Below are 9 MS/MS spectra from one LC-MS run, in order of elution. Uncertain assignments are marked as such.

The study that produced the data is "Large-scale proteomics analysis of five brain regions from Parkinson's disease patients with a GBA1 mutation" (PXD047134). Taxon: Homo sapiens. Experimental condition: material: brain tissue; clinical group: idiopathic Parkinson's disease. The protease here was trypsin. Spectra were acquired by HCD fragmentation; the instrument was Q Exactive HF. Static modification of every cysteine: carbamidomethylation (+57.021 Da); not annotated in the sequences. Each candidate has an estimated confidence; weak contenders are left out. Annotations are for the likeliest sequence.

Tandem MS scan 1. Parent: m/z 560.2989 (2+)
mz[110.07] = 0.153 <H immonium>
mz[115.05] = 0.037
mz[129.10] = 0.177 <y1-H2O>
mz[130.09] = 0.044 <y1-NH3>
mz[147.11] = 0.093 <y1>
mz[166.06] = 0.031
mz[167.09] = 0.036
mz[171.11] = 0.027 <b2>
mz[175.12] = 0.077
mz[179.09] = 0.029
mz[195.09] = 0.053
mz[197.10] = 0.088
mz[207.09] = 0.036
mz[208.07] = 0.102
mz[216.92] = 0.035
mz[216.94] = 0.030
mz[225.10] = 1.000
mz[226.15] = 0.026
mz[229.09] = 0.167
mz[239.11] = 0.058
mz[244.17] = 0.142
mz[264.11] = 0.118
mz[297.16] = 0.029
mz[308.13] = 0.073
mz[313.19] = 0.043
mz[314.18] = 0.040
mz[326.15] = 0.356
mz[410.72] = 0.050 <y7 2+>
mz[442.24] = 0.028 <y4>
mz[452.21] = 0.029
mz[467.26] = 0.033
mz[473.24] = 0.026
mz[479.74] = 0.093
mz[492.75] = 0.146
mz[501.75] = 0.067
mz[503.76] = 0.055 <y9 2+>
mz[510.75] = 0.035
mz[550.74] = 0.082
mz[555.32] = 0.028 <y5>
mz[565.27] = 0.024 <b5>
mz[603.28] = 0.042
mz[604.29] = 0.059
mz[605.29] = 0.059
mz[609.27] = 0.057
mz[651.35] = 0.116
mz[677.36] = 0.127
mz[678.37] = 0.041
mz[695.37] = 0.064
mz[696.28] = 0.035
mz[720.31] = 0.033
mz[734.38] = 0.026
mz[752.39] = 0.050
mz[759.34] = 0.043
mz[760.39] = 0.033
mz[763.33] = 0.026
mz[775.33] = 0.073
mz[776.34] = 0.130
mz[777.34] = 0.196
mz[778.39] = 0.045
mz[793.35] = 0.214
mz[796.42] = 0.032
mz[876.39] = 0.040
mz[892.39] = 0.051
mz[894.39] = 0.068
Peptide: IGEHQLTGHK, 90%

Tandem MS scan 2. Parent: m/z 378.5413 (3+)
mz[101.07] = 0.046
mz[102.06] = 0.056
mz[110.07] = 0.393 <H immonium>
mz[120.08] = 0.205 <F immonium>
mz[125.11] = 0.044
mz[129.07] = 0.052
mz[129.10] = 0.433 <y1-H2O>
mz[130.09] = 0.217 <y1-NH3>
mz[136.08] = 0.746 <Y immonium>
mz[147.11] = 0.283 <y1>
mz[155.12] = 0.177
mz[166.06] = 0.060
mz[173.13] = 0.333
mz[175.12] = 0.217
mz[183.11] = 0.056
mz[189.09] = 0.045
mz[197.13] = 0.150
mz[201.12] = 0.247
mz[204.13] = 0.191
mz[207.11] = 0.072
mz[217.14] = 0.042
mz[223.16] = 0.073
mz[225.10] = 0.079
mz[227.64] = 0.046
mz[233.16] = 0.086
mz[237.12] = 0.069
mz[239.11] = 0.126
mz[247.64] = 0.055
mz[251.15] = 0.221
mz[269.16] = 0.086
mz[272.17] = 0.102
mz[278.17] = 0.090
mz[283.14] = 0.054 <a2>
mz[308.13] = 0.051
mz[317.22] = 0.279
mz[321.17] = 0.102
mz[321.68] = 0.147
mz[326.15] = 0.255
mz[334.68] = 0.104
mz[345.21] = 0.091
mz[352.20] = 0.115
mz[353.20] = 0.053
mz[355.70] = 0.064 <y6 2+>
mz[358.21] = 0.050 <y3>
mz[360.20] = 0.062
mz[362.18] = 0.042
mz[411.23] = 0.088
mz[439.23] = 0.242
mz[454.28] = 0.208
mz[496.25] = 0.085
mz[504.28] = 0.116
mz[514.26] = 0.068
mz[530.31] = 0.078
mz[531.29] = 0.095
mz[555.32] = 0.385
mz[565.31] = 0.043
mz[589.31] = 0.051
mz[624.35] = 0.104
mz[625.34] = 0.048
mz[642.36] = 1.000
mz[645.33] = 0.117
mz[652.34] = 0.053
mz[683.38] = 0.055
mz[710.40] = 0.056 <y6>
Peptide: YFISHKPNK, 90%
Likely also present: LSTHLGK (2+, m/z 378.22): 201.12: b2, 204.13: y2, 317.22: y3, 439.23: b4, 454.28: y4, 555.32: y5, 642.36: y6

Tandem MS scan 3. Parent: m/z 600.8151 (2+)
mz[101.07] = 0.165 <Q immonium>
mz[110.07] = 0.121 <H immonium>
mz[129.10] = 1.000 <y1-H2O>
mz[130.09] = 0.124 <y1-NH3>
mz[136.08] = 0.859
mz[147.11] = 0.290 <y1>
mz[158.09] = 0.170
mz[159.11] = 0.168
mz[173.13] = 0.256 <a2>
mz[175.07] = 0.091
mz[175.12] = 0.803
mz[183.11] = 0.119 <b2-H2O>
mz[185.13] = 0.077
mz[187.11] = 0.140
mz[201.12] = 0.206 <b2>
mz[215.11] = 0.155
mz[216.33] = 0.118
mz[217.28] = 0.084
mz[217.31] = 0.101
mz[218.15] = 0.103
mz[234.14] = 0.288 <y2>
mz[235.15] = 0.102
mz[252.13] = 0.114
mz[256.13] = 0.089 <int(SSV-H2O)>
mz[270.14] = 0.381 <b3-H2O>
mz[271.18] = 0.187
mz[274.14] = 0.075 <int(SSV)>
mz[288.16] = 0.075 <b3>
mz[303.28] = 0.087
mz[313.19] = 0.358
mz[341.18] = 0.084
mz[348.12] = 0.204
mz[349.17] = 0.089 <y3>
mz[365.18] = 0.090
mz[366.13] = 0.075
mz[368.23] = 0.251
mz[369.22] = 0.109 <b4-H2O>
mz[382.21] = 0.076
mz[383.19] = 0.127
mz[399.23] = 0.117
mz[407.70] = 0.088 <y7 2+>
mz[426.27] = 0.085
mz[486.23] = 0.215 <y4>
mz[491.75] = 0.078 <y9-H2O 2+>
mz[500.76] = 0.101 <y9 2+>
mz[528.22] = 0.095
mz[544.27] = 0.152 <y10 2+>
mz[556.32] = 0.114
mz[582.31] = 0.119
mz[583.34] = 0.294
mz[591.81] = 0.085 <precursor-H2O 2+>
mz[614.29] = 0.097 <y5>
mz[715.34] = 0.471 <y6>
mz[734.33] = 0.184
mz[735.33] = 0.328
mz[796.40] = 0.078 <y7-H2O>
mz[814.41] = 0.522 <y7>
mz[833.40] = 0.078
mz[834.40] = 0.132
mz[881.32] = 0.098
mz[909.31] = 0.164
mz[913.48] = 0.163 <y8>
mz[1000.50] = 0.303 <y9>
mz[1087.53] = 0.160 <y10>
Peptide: LSSVVTQHDSK, 99%

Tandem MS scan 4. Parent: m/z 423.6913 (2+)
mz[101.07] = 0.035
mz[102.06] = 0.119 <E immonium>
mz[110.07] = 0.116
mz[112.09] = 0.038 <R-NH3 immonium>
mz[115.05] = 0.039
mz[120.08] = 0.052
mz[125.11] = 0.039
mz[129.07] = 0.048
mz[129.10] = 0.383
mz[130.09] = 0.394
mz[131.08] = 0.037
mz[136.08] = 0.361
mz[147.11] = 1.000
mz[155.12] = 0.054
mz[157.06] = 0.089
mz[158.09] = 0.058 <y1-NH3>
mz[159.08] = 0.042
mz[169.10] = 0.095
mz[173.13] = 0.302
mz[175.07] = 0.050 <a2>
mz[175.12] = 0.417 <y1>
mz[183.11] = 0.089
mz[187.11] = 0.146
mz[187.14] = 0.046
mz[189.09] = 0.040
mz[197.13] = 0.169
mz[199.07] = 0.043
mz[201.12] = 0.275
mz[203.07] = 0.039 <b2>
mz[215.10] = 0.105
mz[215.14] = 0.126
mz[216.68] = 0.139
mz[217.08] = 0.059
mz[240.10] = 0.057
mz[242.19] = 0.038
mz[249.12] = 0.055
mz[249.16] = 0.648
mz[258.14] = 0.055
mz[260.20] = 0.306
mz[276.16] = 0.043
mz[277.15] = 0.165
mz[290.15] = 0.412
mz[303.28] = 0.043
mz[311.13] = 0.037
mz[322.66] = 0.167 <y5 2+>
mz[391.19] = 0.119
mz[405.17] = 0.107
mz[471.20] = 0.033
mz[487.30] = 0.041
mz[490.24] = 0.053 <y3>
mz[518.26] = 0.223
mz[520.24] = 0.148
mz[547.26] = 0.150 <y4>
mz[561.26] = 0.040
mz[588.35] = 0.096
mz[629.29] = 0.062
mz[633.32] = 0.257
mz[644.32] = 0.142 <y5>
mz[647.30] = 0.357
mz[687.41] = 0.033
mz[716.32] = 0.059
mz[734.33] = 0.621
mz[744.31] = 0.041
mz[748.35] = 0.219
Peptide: SDPGWER, 90%

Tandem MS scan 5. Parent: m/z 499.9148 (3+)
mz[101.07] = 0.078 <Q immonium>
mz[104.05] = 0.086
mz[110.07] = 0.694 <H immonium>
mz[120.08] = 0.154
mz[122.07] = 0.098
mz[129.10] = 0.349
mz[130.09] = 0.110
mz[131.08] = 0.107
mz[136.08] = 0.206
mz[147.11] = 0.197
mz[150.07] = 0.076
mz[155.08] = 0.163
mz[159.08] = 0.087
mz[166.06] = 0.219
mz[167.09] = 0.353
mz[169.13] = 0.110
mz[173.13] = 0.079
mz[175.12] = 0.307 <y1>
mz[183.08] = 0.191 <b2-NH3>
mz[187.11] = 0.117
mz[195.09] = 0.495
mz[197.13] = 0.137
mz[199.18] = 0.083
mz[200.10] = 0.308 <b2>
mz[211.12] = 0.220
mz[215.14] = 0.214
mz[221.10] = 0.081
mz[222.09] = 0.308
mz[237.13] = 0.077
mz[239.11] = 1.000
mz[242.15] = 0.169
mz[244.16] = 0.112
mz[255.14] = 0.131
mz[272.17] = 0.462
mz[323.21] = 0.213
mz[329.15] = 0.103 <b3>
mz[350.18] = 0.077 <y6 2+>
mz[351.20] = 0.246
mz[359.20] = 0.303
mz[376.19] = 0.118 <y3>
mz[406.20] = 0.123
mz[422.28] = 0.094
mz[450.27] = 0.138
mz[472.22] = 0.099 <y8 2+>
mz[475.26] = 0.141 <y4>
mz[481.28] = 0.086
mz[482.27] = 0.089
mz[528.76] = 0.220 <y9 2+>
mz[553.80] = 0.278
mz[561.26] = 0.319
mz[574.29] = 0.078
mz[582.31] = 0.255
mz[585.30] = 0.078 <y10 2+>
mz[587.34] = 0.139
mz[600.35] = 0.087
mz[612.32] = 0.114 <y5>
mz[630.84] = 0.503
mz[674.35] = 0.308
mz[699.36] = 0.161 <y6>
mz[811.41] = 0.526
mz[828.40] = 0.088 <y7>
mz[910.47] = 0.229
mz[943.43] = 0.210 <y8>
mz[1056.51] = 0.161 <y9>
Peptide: AQEILDESHVNSR, 99%
Likely also present: THPGPVVHLSDSPR (3+, m/z 500.26): 239.11: b2, 272.17: y2, 359.20: y3, 561.26: y5, 674.35: y6, 811.41: y7, 910.47: y8

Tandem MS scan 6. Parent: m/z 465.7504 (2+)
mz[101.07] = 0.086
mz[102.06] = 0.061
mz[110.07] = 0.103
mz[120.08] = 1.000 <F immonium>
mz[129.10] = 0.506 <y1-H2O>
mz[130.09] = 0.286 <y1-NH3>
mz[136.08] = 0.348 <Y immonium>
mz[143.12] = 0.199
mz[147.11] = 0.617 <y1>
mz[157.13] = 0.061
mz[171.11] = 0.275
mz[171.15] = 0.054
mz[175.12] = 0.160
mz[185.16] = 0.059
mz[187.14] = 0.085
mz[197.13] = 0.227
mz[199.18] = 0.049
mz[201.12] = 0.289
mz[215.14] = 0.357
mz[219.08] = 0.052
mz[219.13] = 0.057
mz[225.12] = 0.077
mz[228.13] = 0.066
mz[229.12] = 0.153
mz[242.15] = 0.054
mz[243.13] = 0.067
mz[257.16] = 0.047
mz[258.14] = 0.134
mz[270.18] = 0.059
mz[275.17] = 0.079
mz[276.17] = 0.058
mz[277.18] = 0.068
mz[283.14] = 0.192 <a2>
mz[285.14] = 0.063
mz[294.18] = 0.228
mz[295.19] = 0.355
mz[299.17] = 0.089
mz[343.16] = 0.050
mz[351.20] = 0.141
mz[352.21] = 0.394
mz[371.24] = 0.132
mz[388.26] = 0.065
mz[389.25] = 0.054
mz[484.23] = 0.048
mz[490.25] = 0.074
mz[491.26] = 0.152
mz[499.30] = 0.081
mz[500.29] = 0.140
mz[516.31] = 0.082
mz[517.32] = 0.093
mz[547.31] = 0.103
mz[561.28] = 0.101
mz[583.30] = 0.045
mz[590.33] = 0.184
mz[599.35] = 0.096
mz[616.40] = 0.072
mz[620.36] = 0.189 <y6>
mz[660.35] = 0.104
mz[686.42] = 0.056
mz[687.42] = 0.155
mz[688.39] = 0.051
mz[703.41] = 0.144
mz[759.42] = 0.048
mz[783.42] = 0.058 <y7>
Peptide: FYSTTALK, 90%

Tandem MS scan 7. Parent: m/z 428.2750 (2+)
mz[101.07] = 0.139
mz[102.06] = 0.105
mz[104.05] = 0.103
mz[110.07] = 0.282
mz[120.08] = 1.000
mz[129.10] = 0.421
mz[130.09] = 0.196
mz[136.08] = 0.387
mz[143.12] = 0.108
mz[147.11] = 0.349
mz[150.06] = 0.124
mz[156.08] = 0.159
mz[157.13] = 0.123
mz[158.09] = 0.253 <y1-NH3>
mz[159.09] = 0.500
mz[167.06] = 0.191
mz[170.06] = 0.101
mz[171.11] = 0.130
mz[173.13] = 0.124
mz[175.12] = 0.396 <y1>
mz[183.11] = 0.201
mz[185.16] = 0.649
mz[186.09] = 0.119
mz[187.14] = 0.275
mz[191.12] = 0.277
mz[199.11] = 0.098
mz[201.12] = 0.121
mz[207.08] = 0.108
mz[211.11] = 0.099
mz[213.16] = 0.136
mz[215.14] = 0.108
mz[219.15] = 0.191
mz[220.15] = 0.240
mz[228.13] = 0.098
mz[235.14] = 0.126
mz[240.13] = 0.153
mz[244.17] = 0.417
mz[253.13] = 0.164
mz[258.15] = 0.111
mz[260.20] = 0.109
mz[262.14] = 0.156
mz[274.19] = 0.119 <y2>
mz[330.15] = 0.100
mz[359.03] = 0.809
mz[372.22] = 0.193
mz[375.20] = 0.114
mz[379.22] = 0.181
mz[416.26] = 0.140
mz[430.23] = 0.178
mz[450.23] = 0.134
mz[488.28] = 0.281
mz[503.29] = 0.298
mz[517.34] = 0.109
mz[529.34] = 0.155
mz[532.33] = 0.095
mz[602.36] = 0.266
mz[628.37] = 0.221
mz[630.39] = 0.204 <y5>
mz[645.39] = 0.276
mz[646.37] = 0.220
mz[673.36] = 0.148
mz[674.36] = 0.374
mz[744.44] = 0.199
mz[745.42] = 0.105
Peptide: KPDLKVR, 70% / PKTLQLR, 5%

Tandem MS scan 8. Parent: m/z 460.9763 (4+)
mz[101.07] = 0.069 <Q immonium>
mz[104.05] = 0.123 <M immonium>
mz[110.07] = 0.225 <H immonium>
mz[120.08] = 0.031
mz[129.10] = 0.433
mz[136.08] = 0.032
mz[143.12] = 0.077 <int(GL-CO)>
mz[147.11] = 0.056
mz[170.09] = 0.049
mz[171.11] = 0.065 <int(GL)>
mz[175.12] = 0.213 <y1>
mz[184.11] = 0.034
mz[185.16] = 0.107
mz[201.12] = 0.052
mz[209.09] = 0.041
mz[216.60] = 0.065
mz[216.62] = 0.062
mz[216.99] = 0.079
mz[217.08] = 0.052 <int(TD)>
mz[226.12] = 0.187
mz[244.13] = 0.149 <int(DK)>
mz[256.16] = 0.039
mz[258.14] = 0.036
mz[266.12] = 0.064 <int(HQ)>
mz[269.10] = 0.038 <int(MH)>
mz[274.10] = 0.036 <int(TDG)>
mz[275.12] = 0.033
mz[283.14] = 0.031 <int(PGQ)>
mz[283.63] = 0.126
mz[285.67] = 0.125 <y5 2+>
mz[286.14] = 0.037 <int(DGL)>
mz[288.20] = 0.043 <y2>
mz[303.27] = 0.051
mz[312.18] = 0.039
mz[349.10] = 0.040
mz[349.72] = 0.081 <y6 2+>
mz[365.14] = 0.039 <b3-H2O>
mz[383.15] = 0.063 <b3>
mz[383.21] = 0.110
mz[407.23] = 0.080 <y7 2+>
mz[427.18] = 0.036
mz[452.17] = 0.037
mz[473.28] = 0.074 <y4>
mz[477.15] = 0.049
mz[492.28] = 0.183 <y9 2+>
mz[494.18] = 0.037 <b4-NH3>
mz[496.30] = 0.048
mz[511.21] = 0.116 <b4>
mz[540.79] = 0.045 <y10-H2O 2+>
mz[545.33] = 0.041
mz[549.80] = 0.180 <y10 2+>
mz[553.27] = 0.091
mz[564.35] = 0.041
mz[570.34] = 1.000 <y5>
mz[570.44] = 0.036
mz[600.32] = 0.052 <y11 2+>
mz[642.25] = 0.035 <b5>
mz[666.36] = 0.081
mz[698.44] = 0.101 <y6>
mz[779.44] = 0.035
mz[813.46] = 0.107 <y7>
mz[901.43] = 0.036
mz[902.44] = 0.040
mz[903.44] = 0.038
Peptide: NMHQMTDGLDKPGQIR, 99%

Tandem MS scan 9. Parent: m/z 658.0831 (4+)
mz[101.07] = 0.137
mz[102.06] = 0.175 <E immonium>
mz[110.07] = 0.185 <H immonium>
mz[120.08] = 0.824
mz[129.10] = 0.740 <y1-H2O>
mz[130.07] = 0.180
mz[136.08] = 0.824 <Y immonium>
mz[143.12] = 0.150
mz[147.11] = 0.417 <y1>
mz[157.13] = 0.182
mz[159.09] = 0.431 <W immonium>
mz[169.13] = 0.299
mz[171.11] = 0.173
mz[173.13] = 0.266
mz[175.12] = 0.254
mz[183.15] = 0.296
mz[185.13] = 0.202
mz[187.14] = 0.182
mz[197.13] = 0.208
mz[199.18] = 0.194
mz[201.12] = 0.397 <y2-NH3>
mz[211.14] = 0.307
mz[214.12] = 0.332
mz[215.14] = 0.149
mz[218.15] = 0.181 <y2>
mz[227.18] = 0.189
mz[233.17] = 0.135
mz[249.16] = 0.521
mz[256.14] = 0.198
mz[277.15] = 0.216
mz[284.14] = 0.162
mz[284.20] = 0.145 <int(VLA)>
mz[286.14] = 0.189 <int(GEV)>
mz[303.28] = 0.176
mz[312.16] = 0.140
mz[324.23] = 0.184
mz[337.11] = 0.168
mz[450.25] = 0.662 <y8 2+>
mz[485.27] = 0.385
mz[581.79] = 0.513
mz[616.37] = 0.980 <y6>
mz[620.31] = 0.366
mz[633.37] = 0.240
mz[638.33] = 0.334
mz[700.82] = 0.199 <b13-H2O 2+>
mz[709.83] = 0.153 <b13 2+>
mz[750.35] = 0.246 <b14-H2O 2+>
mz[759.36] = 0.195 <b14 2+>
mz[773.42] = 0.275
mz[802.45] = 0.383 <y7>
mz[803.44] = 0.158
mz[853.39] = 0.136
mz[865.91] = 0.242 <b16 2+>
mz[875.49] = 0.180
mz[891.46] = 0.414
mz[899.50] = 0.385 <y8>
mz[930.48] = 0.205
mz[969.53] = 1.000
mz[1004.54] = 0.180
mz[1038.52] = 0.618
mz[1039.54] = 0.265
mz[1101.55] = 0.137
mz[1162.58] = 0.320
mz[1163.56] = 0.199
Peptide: DDKASYVAWGHSTVVNPWGEVLAK, 90%